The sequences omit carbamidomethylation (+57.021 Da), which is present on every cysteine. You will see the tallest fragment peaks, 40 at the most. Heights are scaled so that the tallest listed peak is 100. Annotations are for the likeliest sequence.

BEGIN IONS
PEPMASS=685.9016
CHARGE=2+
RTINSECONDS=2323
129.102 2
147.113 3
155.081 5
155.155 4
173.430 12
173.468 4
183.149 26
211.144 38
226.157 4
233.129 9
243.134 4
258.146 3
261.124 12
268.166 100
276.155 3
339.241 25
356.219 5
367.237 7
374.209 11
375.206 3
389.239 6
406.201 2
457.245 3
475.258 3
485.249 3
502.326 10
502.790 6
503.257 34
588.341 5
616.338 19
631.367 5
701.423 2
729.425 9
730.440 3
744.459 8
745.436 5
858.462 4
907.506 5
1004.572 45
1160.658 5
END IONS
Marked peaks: b3 = 268.166, y8 = 1004.572, b2 = 211.144, a2 = 183.149, a4 = 339.241, internal PYLEI = 616.338, internal PY = 261.124, internal PYL = 374.209, y4 = 502.326, internal PY-CO = 233.129, y6 = 744.459, b4 = 367.237, y3 = 389.239, y8^2 = 502.790, y5 = 631.367, y10 = 1160.658, y7 = 907.506, internal LEI = 356.219, internal LE = 243.134, y2-H2O = 258.146, y1 = 147.113, y2 = 276.155, internal YLE = 406.201, y1-H2O = 129.102
Call: [Delta:H(2)C(2)]-IAGVPYLEILEK - probable
PTMs: an acetaldehyde adduct on the N-terminus
Precursor mass error: +2.1 ppm
Intensity explained: 77%
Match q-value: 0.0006
Protein: Imidazolonepropionase (hutI, Q8RFG1)
Precursor neutral mass: 1369.789 Da

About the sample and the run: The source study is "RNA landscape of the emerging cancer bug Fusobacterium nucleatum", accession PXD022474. Source species: Fusobacterium nucleatum subsp. nucleatum ATCC 23726. Recorded for this sample: strain: ATCC 23726. Cleaved with trypsin. Acquisition: HCD on Orbitrap Fusion.